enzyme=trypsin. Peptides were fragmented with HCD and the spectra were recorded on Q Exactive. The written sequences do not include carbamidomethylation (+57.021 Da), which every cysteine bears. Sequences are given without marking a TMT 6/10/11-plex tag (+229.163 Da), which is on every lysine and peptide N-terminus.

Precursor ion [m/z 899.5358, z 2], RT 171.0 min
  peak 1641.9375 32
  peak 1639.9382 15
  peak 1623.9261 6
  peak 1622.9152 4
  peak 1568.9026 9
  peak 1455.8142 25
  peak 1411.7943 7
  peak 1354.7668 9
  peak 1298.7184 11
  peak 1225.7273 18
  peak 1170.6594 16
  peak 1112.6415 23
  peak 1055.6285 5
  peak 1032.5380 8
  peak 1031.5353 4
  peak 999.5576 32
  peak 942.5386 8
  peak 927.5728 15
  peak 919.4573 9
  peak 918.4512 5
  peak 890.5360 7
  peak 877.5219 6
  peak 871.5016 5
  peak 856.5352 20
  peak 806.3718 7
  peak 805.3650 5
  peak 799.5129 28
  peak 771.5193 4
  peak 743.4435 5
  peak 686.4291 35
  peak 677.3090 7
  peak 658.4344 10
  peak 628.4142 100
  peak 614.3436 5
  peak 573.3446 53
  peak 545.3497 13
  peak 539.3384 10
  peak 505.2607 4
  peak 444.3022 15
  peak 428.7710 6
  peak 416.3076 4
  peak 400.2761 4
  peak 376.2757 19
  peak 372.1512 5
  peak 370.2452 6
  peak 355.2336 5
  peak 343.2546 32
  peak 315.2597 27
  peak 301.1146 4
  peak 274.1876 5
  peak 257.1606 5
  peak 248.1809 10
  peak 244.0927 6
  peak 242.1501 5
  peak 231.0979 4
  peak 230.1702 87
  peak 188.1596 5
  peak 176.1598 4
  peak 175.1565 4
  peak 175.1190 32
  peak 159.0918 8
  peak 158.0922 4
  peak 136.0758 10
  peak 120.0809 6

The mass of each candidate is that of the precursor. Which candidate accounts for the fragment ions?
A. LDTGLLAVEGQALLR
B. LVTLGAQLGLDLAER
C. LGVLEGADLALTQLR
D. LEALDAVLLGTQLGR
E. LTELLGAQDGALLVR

E, i.e. LTELLGAQDGALLVR. b and y ions matched in the spectrum: 4 for A, 4 for B, 5 for C, 4 for D and 22 for E.

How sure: 99%
Fragment ions: 158.0922 -> y1-NH3, 175.1190 -> y1, 230.1702 -> tag ion, 231.0979 -> internal TE, 242.1501 -> internal LGA, 244.0927 -> internal QD, 257.1606 -> y2-NH3, 274.1876 -> y2, 301.1146 -> internal QDG, 315.2597 -> a1, 343.2546 -> b1, 355.2336 -> internal LLGA, 370.2452 -> y3-NH3, 372.1512 -> internal GAQD, 416.3076 -> a2, 444.3022 -> b2, 545.3497 -> a3, 573.3446 -> b3, 628.4142 -> y6, 658.4344 -> a4, 686.4291 -> b4, 743.4435 -> y7, 771.5193 -> a5, 799.5129 -> b5, 856.5352 -> b6, 871.5016 -> y8, 890.5360 -> parent-H2O++, 927.5728 -> b7, 942.5386 -> y9, 999.5576 -> y10, 1055.6285 -> b8, 1112.6415 -> y11, 1170.6594 -> b9, 1225.7273 -> y12, 1298.7184 -> b11, 1354.7668 -> y13, 1411.7943 -> b12, 1455.8142 -> y14